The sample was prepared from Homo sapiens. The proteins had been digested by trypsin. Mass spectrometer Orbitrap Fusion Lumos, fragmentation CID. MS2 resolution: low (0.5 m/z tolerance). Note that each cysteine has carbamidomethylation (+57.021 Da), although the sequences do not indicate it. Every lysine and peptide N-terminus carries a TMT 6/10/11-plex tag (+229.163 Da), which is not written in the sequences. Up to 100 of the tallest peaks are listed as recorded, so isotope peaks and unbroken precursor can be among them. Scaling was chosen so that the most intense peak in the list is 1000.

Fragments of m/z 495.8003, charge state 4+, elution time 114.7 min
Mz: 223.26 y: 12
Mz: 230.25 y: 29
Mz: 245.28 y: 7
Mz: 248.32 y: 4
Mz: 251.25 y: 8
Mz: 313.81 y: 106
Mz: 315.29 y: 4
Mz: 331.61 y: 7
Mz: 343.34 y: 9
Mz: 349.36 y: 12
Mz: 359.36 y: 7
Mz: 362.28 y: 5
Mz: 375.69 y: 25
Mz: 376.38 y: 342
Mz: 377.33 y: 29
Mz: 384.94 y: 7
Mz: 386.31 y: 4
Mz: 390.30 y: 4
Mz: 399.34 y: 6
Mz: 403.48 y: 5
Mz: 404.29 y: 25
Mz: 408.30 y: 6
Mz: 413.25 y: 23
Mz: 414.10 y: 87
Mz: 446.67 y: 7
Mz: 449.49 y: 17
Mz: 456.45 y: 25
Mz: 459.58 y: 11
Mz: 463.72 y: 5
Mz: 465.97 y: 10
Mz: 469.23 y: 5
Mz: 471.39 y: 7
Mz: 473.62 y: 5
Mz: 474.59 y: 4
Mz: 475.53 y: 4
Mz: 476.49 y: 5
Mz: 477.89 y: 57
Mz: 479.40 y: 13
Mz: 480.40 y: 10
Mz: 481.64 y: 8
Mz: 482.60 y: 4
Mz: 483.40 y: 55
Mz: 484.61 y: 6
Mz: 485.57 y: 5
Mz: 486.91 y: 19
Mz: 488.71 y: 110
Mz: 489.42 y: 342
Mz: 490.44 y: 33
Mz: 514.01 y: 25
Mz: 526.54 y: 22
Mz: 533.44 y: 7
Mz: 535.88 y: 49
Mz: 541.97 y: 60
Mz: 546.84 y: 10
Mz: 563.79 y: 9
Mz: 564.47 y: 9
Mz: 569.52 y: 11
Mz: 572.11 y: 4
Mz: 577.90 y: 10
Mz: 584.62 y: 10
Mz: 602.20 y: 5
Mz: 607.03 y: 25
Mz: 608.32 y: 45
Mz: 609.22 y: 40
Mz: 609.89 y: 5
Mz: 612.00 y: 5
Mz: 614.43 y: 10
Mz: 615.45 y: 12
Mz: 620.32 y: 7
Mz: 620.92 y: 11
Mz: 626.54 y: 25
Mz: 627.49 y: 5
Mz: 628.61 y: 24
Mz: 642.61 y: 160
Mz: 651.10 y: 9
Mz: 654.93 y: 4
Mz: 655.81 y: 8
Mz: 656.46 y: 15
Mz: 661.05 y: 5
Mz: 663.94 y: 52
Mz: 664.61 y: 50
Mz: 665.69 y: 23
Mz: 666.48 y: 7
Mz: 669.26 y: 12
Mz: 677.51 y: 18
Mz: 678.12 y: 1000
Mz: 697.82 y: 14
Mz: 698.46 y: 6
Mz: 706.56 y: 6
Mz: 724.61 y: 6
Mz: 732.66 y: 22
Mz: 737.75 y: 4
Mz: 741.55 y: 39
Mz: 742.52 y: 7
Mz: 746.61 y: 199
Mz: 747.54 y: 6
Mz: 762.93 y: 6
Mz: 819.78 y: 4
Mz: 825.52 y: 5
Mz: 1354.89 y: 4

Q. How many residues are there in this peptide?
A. The peptide has 13 residues.

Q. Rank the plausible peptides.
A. {"IIIGDREWAAHIK": "99%"}

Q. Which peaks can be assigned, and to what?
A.
313.81: y3^2+ or b4^2+
376.38: y1
377.33: y1 M+1
414.10: y8^3+
456.45: b2
477.89: y6^2+
489.42: y2
490.44: y2 M+1
514.01: b7^2+
607.03: b8^2+
642.61: b9^2+
678.12: y9^2+ or b10^2+
741.55: b5
742.52: b5 M+1
746.61: b11^2+